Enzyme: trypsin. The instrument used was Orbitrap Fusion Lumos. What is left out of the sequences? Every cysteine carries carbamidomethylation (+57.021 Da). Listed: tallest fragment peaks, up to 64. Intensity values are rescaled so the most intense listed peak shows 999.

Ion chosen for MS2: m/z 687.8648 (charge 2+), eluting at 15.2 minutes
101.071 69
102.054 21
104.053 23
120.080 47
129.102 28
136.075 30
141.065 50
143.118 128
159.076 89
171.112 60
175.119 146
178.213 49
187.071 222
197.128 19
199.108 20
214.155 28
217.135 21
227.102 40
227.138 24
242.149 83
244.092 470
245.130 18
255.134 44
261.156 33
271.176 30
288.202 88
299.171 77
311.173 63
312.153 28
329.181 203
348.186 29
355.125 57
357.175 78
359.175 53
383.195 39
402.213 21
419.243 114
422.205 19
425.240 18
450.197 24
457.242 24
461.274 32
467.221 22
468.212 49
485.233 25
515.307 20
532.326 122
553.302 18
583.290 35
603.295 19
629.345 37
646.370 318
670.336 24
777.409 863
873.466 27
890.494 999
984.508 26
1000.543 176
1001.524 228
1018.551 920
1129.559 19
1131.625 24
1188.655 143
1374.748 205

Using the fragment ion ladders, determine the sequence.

The uncharged mass of the precursor at m/z 687.8648 (2+) is 1373.715 Da.

y series, C-terminal end first, starting from the mass of water plus a proton (19.018):
y1 175.119: +156.101 = R
y2 288.202: +113.083 = L/I
y3 419.243: +131.041 = M
y4 532.326: +113.083 = L/I
y5 646.370: +114.044 = N
y6 777.409: +131.039 = M
y7 890.494: +113.085 = L/I
y8 1018.551: +128.057 = Q
y9 1131.625: +113.074 = L/I
y10 1188.655: +57.030 = G
From the last y ion up to MH+: 186.07 = a gap that may be W, or A + D, or E + G (this step gives no order)

b series from the N-terminal end, starting value H+ (1.007):
b? 187.071: +186.064 = a gap that may be W, or A + D, or E + G (this step gives no order)
b? 244.092: +57.021 = G
b? 357.175: +113.083 = L/I
b? 485.233: +128.058 = Q

Putting the steps together: (186.064 Da)GLQLMNLMLR. This is not a full sequence. L stands for leucine or isoleucine, which have the same mass.

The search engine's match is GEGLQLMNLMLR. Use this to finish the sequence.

GE weighs 186.064, for the gap of 186.064.
The whole peptide comes to 1373.716 Da, against 1373.715 measured.

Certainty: confident, 99%
Fragment annotation:
- 101.07: imm. Q
- 102.05: imm. E
- 104.05: imm. M
- 143.12: internal GL-CO
- 159.08: a2+
- 171.11: internal GL
- 175.12: y1+
- 187.07: b2+
- 214.16: internal LQ-CO
- 217.14: internal LM-CO
- 242.15: internal LQ
- 244.09: b3+
- 245.13: internal LM
- 271.18: y2-NH3+
- 288.20: y2+
- 299.17: internal GLQ
- 329.18: a4+
- 357.18: b4+
- 359.18: internal LMN
- 402.21: y3-NH3+
- 419.24: y3+
- 457.24: a5+
- 467.22: b5-H2O+
- 468.21: b5-NH3+
- 485.23: b5+
- 532.33: y4+
- 629.35: y5-NH3+
- 646.37: y5+
- 777.41: y6+
- 873.47: y7-NH3+
- 890.49: y7+
- 1001.52: y8-NH3+
- 1018.55: y8+
- 1131.63: y9+
- 1188.66: y10+